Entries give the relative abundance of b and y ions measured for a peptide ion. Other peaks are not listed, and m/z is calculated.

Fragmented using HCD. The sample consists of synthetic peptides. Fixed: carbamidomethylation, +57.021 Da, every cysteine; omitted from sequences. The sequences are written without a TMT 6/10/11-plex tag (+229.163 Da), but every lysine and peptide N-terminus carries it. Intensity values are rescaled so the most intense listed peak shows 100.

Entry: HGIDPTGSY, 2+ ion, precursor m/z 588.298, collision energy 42
> 182.081 | 23 [y1]
> 269.113 | 9 [y2]
> 326.684 | 36 [b4^2]
> 367.229 | 17 [b1]
> 375.211 | 1 [b5^2]
> 424.251 | 31 [b2]
> 524.235 | 1 [y5]
> 537.335 | 21 [b3]
> 652.362 | 100 [b4]
> 749.414 | 1 [b5]
> 850.462 | 1 [b6]
> 907.484 | 1 [b7]

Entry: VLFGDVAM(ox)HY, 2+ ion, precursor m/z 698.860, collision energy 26
> 319.140 | 64 [y2]
> 329.239 | 13 [b1]
> 442.323 | 7 [b2]
> 466.175 | 16 [y3]
> 537.213 | 8 [y4]
> 589.391 | 7 [b3]
> 608.323 | 71 [b9^2]
> 636.281 | 26 [y5]
> 646.413 | 2 [b4]
> 751.308 | 1 [y6]
> 761.440 | 63 [b5]
> 808.329 | 4 [y7]
> 860.508 | 29 [b6]
> 931.545 | 55 [b7]
> 955.398 | 8 [y8]
> 1068.482 | 9 [y9]
> 1078.580 | 100 [b8]

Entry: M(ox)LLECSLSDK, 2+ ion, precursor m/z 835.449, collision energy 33
> 376.276 | 100 [y1]
> 377.206 | 20 [b1]
> 490.290 | 11 [b2]
> 491.303 | 16 [y2]
> 578.335 | 22 [y3]
> 603.374 | 7 [b3]
> 691.419 | 11 [y4]
> 732.416 | 6 [b4]
> 778.451 | 15 [y5]
> 892.447 | 2 [b5]
> 938.481 | 22 [y6]
> 1067.524 | 15 [y7]
> 1092.563 | 1 [b7]
> 1180.608 | 12 [y8]
> 1293.692 | 8 [y9]

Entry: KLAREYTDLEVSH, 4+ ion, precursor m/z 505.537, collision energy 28
> 156.077 | 100 [y1]
> 243.109 | 26 [y2]
> 294.218 | 2 [b1^2]
> 309.888 | 2 [b4^3]
> 342.177 | 6 [y3]
> 352.903 | 3 [b5^3]
> 440.940 | 2 [b7^3]
> 471.220 | 2 [y4]
> 479.282 | 55 [b8^3]
> 516.977 | 17 [b9^3]
> 559.991 | 84 [b10^3]
> 584.304 | 6 [y5]
> 593.014 | 28 [b11^3]
> 622.024 | 34 [b12^3]
> 699.331 | 2 [y6]
> 718.419 | 7 [b8^2]
> 774.961 | 6 [b9^2]
> 839.482 | 40 [b10^2]
> 889.017 | 4 [b11^2]

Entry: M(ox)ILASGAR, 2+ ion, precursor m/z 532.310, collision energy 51
> 175.119 | 100 [y1]
> 246.156 | 6 [y2]
> 303.178 | 16 [y3]
> 377.206 | 10 [b1]
> 390.210 | 10 [y4]
> 461.247 | 14 [y5]
> 490.290 | 10 [b2]
> 574.331 | 12 [y6]
> 603.374 | 3 [b3]
> 674.411 | 1 [b4]
> 687.415 | 12 [y7]

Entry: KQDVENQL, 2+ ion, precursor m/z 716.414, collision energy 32
> 260.160 | 9 [y2]
> 374.203 | 5 [y3]
> 465.295 | 26 [b4^2]
> 529.816 | 63 [b5^2]
> 586.837 | 81 [b6^2]
> 587.428 | 11 [b1]
> 602.314 | 2 [y5]
> 650.867 | 100 [b7^2]
> 830.514 | 19 [b3]
> 929.582 | 7 [b4]
> 1058.625 | 12 [b5]
> 1172.668 | 11 [b6]

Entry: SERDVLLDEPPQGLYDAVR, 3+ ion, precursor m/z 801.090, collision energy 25
> 175.119 | 7 [y1]
> 345.224 | 20 [y3]
> 359.190 | 12 [b4^2]
> 460.251 | 1 [y4]
> 465.266 | 3 [b6^2]
> 509.769 | 2 [y9^2]
> 521.808 | 7 [b7^2]
> 558.296 | 50 [y10^2]
> 579.322 | 100 [b8^2]
> 623.315 | 2 [y5]
> 643.843 | 73 [b9^2]
> 692.370 | 17 [b10^2]
> 736.399 | 1 [y6]
> 740.896 | 2 [b11^2]
> 793.420 | 7 [y7]
> 804.925 | 6 [b12^2]
> 833.436 | 3 [b13^2]
> 889.978 | 3 [b14^2]
> 921.479 | 1 [y8]
> 929.525 | 1 [b6]
> 971.510 | 2 [b15^2]
> 978.513 | 1 [y17^2]
> 1018.532 | 15 [y9]
> 1029.023 | 24 [b16^2]
> 1064.542 | 3 [b17^2]
> 1114.076 | 7 [b18^2]
> 1115.584 | 40 [y10]
> 1157.636 | 5 [b8]
> 1244.627 | 34 [y11]
> 1286.679 | 18 [b9]
> 1359.654 | 2 [y12]
> 1684.891 | 2 [y15]